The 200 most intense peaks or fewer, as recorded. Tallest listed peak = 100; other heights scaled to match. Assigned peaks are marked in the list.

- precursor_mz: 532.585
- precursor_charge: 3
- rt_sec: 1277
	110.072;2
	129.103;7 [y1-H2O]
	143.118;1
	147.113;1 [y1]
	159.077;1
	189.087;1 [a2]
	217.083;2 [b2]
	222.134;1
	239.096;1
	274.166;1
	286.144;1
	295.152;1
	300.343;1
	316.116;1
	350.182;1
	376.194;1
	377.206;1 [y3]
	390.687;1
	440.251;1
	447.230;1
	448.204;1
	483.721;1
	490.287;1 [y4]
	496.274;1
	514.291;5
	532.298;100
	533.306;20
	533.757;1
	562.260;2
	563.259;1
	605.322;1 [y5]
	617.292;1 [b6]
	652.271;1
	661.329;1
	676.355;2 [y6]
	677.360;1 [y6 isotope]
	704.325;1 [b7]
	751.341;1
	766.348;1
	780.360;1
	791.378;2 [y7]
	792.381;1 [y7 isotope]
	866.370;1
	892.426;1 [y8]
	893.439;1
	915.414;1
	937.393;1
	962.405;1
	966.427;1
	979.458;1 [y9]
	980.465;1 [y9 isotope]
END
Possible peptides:
* TDKNSASTDADITEK | 99%
Formula: C63H106N18O30 | Theoretical neutral mass: 1594.7322 Da | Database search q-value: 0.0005 | Protein's organism: Plasmodium falciparum

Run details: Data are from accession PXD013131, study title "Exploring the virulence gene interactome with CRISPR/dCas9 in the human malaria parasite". The biological source of the sample is Plasmodium falciparum 3D7. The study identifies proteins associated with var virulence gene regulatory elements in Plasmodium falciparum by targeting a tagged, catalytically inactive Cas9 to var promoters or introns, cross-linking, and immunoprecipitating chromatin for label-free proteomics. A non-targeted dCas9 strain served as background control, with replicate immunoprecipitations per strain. Conditions of this sample: strain: 3D7. Digestion was done with trypsin. Instrument and fragmentation method: Q Exactive HF-X, HCD.